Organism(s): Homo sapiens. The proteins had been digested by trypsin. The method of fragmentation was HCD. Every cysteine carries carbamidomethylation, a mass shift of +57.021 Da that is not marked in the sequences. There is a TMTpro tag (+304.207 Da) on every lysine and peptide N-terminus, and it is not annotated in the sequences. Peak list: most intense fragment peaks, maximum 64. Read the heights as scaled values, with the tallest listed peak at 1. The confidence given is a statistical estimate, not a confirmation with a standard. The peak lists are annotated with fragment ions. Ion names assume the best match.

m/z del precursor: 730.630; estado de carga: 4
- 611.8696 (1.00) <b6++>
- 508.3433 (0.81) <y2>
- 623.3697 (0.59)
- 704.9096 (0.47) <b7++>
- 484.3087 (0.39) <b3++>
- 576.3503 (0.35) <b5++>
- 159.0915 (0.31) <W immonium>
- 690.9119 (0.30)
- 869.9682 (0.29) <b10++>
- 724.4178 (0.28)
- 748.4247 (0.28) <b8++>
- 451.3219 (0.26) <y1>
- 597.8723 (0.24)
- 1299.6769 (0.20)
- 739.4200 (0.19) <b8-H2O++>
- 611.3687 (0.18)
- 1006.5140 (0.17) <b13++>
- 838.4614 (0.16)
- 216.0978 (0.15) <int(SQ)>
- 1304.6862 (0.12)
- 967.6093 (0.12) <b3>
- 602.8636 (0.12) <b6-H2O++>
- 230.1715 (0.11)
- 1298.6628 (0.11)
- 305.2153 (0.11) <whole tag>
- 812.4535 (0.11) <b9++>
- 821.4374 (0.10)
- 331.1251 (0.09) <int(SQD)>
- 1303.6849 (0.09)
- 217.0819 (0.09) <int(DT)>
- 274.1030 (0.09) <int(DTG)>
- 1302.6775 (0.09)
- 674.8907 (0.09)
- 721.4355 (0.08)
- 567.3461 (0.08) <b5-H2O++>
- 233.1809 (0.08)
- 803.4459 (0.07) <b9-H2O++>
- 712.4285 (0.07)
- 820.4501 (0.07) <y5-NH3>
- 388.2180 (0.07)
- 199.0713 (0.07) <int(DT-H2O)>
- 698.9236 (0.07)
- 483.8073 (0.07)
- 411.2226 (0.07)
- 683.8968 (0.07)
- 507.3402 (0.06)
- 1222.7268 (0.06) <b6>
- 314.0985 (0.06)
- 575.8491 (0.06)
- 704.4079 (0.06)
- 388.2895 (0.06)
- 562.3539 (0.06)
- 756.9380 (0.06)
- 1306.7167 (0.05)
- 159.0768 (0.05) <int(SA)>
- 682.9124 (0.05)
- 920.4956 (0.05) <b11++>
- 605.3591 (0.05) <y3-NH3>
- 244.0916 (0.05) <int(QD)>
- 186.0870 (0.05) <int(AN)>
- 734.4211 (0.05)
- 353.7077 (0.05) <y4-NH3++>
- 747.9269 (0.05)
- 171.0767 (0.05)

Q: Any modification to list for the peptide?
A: None to report.

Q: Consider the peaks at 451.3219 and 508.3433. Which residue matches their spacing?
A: Observed 57.0214, residue mass 57.0215, matched to glycine (G).

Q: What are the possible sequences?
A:
1. KTEPSAWSQDTGDANTNGK (confidence 0.90)

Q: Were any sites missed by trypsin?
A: The number of missed sites is 1: after K1.

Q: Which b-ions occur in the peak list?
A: b3, b5, b6, b7, b8, b9, b10, b11 and b13.

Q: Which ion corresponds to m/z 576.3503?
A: m/z 576.3503 is due to b5++, that is, the first 5 residues (KTEPS), charge 2+.